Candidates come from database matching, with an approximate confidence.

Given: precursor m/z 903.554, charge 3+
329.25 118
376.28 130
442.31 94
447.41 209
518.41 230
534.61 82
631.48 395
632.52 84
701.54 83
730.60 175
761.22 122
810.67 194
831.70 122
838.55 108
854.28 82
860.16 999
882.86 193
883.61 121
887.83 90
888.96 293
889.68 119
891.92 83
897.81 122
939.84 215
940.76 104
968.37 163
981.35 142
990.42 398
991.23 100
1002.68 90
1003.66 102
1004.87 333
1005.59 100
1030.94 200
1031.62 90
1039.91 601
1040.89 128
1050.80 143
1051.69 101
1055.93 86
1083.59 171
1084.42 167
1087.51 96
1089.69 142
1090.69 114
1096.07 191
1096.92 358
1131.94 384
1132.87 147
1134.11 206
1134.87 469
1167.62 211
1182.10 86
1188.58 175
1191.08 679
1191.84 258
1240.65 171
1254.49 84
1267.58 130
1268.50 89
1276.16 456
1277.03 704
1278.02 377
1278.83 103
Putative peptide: (tmt)-VLTGTPLRPGVSIVSGNTVLAAK(tmt) (confidence 0.99)
Molecular formula: C116[13C]8H216N30[15N]2O34
Matched intensity: 51%
Bond coverage: 15 of 22
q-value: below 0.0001
From protein: Chromodomain-helicase-DNA-binding protein 8 (CHD8, Q9HCK8)
Observed mass: 2707.640 Da
Order taken from the database: G4-T5, P6-R8, P9-I13
Annotated peaks:
m/z 329.25: b1
m/z 376.28: y1
m/z 442.31: b2
m/z 447.41: y2
m/z 518.41: y3
m/z 534.61: b8²⁺
m/z 631.48: y4
m/z 632.52: y4 13C
m/z 701.54: b5
m/z 730.60: y5
m/z 761.22: b13²⁺
m/z 810.67: b14²⁺
m/z 831.70: y6
m/z 854.28: b15²⁺
m/z 882.86: b16²⁺
m/z 897.81: precursor-H2O³⁺
m/z 939.84: b17²⁺
m/z 981.35: b18-H2O²⁺
m/z 990.42: b18²⁺
m/z 1002.68: y8
m/z 1004.87: y18²⁺
m/z 1039.91: b19²⁺
m/z 1050.80: b8-NH3
m/z 1051.69: b8-NH3 13C
m/z 1083.59: y20²⁺
m/z 1089.69: y9
m/z 1090.69: y9 13C
m/z 1096.07: b20²⁺
m/z 1131.94: b21²⁺
m/z 1134.11: y21²⁺
m/z 1167.62: b22²⁺
m/z 1188.58: y10
m/z 1191.08: y22²⁺

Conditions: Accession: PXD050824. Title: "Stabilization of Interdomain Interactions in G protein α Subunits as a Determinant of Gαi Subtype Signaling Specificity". Derived from Homo sapiens. On-bead tryptic digestion of proximity-labeled proteins, TMT 11-plex labeling, high-pH reversed-phase fractionation into eight fractions; nanoLC C18 50 cm, Orbitrap Fusion with multinotch SPS-MS3 quantitation. The proteins were cleaved with trypsin. Acquired on Orbitrap Fusion with CID. MS2 resolution: low (0.5 m/z tolerance).